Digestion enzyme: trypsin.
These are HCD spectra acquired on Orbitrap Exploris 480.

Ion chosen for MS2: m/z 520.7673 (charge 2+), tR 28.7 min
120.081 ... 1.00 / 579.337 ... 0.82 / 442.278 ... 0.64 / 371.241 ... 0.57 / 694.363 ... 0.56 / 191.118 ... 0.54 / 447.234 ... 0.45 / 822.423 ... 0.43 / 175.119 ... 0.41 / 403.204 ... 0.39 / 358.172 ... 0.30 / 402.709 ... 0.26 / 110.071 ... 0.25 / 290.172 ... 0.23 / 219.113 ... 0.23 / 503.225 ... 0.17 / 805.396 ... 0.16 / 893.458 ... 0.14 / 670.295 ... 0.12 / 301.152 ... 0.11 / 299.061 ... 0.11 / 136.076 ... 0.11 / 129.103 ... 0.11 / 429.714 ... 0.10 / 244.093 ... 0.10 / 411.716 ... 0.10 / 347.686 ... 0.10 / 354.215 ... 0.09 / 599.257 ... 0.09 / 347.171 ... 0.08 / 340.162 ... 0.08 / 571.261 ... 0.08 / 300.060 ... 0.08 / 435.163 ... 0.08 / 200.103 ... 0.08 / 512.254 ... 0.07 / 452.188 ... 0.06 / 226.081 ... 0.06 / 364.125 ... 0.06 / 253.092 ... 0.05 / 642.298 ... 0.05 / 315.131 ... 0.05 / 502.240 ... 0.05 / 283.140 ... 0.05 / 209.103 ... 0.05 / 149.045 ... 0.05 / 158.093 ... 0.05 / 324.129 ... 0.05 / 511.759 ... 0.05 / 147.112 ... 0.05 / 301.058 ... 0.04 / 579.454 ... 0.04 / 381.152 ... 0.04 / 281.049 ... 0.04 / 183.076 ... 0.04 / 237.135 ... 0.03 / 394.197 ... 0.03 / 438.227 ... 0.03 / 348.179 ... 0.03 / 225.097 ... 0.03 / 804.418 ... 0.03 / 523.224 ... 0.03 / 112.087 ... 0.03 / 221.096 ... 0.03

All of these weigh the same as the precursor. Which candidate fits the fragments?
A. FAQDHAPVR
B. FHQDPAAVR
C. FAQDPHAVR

A
Matched ions (b and y): 15 for A, 3 for B and 11 for C.

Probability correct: 0.99
Fragment ions: 110.071 is imm. H, 112.087 is imm. R-NH3, 120.081 is imm. F, 158.093 is y1-NH3, 175.119 is y1, 191.118 is a2, 200.103 is int AQ, 209.103 is int HA, 219.113 is b2, 225.097 is int DH-CO, 244.093 is int QD, 253.092 is int DH, 290.172 is y5++, 315.131 is int AQD, 324.129 is int DHA, 347.171 is b3, 347.686 is y6++, 354.215 is y3-NH3, 371.241 is y3, 381.152 is int QDH, 402.709 is y7-H2O++, 403.204 is y7-NH3++, 411.716 is y7++, 438.227 is y8-H2O++, 442.278 is y4, 447.234 is y8++, 452.188 is int AQDH, 511.759 is precursor-H2O++, 512.254 is precursor-NH3++, 571.261 is a5, 579.337 is y5, 599.257 is b5, 642.298 is a6, 670.295 is b6, 694.363 is y6, 804.418 is y7-H2O, 805.396 is y7-NH3, 822.423 is y7, 893.458 is y8